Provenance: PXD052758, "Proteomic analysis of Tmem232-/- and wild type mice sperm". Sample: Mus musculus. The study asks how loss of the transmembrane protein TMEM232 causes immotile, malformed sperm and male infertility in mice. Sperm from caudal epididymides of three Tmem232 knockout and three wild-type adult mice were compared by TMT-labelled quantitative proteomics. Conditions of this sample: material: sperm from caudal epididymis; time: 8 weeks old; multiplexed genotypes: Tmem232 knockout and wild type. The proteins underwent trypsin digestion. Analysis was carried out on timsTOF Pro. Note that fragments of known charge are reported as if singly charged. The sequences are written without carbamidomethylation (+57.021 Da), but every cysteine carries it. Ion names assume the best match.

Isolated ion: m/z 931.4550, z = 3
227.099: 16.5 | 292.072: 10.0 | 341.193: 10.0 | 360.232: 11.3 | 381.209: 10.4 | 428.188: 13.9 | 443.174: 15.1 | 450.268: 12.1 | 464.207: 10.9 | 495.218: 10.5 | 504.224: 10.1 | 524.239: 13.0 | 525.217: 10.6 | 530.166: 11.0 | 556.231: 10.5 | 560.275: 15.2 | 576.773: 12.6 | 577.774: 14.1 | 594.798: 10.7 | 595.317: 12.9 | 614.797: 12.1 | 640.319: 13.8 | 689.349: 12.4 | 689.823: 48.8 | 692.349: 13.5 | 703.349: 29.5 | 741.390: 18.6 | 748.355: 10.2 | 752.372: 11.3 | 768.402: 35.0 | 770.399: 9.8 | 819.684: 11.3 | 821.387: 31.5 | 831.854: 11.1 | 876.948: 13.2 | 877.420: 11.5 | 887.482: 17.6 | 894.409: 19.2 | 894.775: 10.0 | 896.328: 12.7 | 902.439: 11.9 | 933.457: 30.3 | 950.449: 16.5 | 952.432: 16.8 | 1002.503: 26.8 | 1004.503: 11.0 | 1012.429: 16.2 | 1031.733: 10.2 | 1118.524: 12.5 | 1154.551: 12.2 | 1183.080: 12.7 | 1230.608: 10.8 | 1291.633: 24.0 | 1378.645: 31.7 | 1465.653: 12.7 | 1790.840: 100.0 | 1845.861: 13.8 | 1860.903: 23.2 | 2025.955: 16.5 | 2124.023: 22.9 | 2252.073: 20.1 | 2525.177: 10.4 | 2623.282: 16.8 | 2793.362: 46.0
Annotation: y3+ +GKR 360.232, y6+ +CAT 692.349, y7+ +E 821.387, y8+ +M 952.432, y10++ +SI 576.773, y12+ +PE 1378.645, y12++ 689.823, y13+ +S 1465.653, y16+ +PEV 1790.840, y19+ +VYA 2124.023, y20+ +Q 2252.073, y21++ +L 1183.080, y22+ +C 2525.177, b4+ 428.188, b7+ +LQV 768.402, b9+ +YA 1002.503
Possible sequences:
#1 LGPCLQVYAPEVSPESIMECATGKR (confidence 0.99)
PTMs: only the fixed ones
Molecular formula: C119H194N32O39S3
Theoretical neutral mass: 2791.3343 Da
Precursor mass error: +3.2 ppm
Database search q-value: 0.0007
Organism: Mus musculus
Measured neutral mass: 2791.343 Da
Stretches of unproven order: L1-P3, Y8-A9, P10-V12, P14-E15, S16-I17, C20-T22, G23-R25